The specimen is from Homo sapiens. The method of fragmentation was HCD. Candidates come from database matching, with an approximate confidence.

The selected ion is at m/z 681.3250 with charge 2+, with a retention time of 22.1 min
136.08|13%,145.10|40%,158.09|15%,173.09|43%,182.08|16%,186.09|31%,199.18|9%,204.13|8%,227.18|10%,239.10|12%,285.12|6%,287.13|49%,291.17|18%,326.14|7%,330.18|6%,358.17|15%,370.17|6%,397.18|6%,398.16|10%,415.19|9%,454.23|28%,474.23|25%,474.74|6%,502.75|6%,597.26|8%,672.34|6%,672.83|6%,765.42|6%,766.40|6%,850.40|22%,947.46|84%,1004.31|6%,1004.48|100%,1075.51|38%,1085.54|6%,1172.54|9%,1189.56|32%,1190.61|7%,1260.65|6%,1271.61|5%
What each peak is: 136.08 [imm. Y], 145.10 [a2], 158.09 [internal-AN-CO], 173.09 [b2], 182.08 [y1], 186.09 [internal-AN], 239.10 [y2], 287.13 [b3], 326.14 [y3], 330.18 [a4], 358.17 [b4], 397.18 [b5-H2O], 398.16 [b5-NH3], 415.19 [b5], 474.23 [y9(2+)], 502.75 [y10(2+)], 597.26 [y6], 850.40 [y8], 947.46 [y9], 1004.48 [y10], 1075.51 [y11], 1189.56 [y12]
Shortlist:
1. TANAGPPRPSSSGY (0.99)
Elemental formula: C57H88N18O21
Theoretical neutral mass: 1360.6371 Da
Cleavages seen: 9 of 13